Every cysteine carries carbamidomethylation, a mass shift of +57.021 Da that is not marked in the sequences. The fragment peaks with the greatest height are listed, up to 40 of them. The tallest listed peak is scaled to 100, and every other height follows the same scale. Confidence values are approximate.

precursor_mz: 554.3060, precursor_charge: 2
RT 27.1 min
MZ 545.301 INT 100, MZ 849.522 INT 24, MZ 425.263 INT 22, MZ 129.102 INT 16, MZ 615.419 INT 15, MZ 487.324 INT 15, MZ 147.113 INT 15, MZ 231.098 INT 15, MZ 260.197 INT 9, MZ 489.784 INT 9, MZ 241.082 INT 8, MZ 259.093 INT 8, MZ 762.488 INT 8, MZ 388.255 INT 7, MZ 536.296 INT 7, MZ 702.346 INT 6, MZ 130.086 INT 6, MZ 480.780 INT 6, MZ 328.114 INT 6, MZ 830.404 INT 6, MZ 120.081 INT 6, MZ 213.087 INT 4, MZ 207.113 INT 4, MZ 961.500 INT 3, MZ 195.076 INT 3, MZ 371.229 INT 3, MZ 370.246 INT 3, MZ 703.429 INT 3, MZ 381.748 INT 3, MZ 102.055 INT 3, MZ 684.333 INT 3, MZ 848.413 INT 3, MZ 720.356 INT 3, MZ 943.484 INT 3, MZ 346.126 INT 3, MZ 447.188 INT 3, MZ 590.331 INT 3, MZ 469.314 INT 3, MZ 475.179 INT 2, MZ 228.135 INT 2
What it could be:
1. EESFKVQLK (confidence 0.99)
Mods: none
Formula: C50H82N12O16
Theoretical neutral mass: 1106.5972 Da
Precursor mass error: +0.2 ppm
Explained intensity: 92%
Cleavages seen: 8 of 8
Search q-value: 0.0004
Order not fixed by the main ion series: none
Peak annotations:
MZ 545.301 INT 100 "p-H2O²⁺", MZ 849.522 INT 24 "y7", MZ 425.263 INT 22 "y7²⁺", MZ 129.102 INT 16 "y1-H2O", MZ 615.419 INT 15 "y5", MZ 487.324 INT 15 "y4", MZ 147.113 INT 15 "y1", MZ 231.098 INT 15 "a2", MZ 260.197 INT 9 "y2", MZ 489.784 INT 9 "y8²⁺", MZ 241.082 INT 8 "b2-H2O", MZ 259.093 INT 8 "b2", MZ 762.488 INT 8 "y6", MZ 388.255 INT 7 "y3", MZ 536.296 INT 7 "unassigned", MZ 702.346 INT 6 "b6-H2O", MZ 130.086 INT 6 "y1-NH3", MZ 480.780 INT 6 "y8-H2O²⁺", MZ 328.114 INT 6 "b3-H2O", MZ 830.404 INT 6 "b7-H2O", MZ 120.081 INT 6 "Imm-F", MZ 213.087 INT 4 "unassigned", MZ 207.113 INT 4 "unassigned", MZ 961.500 INT 3 "b8", MZ 195.076 INT 3 "unassigned", MZ 371.229 INT 3 "y3-NH3", MZ 370.246 INT 3 "y3-H2O", MZ 703.429 INT 3 "unassigned", MZ 381.748 INT 3 "y6²⁺", MZ 102.055 INT 3 "a1", MZ 684.333 INT 3 "unassigned", MZ 848.413 INT 3 "b7", MZ 720.356 INT 3 "b6", MZ 943.484 INT 3 "b8-H2O", MZ 346.126 INT 3 "b3", MZ 447.188 INT 3 "unassigned", MZ 590.331 INT 3 "unassigned", MZ 469.314 INT 3 "y4-H2O", MZ 475.179 INT 2 "b4-H2O", MZ 228.135 INT 2 "VQ internal"

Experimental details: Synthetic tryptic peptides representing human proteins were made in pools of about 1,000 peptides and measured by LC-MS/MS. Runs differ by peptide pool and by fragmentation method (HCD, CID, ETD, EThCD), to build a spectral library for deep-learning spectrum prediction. Conditions of this sample: run type: standard; material: synthetic tryptic peptide pool. The measurements used Orbitrap Fusion ETD as the mass spectrometer and HCD for fragmentation. Sample: chemically synthesised peptides.